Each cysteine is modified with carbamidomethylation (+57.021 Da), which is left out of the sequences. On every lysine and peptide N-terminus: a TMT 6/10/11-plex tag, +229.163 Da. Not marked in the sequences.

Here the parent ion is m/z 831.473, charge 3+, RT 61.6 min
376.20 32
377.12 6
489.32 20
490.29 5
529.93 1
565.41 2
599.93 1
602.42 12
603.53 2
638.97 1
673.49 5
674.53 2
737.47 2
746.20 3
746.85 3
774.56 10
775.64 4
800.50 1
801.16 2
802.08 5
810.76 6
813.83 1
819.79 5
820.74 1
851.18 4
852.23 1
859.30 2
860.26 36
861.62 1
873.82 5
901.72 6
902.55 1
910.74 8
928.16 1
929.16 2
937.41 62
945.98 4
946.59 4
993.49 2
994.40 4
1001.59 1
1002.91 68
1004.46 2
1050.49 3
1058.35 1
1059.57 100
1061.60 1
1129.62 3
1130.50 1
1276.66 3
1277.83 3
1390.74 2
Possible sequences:
* IENLTEEAFNTQVTALIK 0.99
Mods: only the fixed ones
Molecular formula: C106[13C]8H188N24[15N]2O35
Monoisotopic mass: 2491.3940 Da
Taxon: Homo sapiens
Neutral mass: 2491.397 Da
Stretches of unproven order: I1-T5, E6-A8, Q12-V13
Ion assignments:
mz,ion
1059.57,b17^2
1002.91,b16^2
860.26,b13^2
376.20,y1
489.32,y2
602.42,y3
774.56,y5
910.74,b14^2
377.12,y1 iso1
673.49,y4
490.29,y2 iso1
945.98,b15^2
775.64,y5 iso1
851.18,b13-18^2
746.85,b11^2
1276.66,b9
1277.83,b9 iso1
1129.62,b8
737.47,b11-18^2
603.53,y3 iso1
674.53,y4 iso1
1390.74,b10
1130.50,b8 iso1
800.50,b5

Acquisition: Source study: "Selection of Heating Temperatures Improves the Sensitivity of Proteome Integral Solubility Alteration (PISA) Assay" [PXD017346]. This one is from Homo sapiens. Digestion of the proteins employed trypsin. Acquisition details: instrument Orbitrap Fusion, fragmentation CID. Fragment tolerance: 0.5 m/z.